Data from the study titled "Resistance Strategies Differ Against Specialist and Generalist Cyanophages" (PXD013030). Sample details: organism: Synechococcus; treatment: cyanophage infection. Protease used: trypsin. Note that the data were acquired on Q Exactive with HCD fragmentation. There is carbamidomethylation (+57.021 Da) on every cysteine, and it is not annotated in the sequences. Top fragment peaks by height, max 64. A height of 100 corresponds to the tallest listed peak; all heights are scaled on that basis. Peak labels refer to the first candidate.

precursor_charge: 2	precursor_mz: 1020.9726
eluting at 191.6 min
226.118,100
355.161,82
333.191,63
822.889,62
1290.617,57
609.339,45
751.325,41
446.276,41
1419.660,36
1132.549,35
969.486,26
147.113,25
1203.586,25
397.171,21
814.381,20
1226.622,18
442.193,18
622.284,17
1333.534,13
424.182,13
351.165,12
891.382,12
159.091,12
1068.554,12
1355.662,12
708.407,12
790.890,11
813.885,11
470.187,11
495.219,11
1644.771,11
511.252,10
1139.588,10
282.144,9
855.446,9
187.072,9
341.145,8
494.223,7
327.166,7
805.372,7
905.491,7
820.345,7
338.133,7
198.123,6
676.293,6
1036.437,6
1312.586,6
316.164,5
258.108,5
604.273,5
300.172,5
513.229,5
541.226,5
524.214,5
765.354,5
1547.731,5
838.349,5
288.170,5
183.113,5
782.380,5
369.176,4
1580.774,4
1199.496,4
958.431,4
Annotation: 147.113 -> y(1); 159.091 -> immonium W; 183.113 -> a(2); 187.072 -> internal-AD; 198.123 -> internal-PQ-CO; 226.118 -> internal-PQ; 258.108 -> internal-QE; 282.144 -> b(3); 300.172 -> internal-LW; 316.164 -> y(2)-NH3; 333.191 -> y(2); 341.145 -> internal-DPQ; 355.161 -> internal-PQE; 369.176 -> a(4); 397.171 -> b(4); 442.193 -> internal-PQES; 446.276 -> y(3); 470.187 -> internal-DPQE; 494.223 -> b(5); 513.229 -> internal-PQESA; 524.214 -> internal-YNM[+15.9949]V; 604.273 -> b(6)-H2O; 609.339 -> y(4); 622.284 -> b(6); 676.293 -> internal-PQESAY; 708.407 -> y(5); 751.325 -> b(7); 765.354 -> y(12)-H2O²⁺; 790.890 -> y(13)-CH4SO²⁺; 813.885 -> y(13)-H2O²⁺; 814.381 -> y(13)-NH3²⁺; 820.345 -> b(8)-H2O; 822.889 -> y(13)²⁺; 838.349 -> b(8); 855.446 -> y(6); 891.382 -> b(9)-H2O; 905.491 -> y(7)-CH4SO; 969.486 -> y(7); 1068.554 -> y(8)-CH4SO; 1132.549 -> y(8); 1139.588 -> y(9)-CH4SO; 1203.586 -> y(9); 1226.622 -> y(10)-CH4SO; 1290.617 -> y(10); 1333.534 -> b(12); 1355.662 -> y(11)-CH4SO; 1419.660 -> y(11); 1547.731 -> y(12); 1580.774 -> y(13)-CH4SO; 1644.771 -> y(13)
Peptide candidates:
1) [-17.0265]-QVADPQESAYNM[+15.9949]VYLWK, 99%
Modified residues: cyclisation to pyroglutamate on the N-terminus and oxidation on M12
Elemental formula: C93H133N21O29S
Theoretical neutral mass: 2039.9299 Da
Matched intensity: 91%
Precursor neutral mass: 2039.931 Da
Order not shown by the fragments: Q1-A3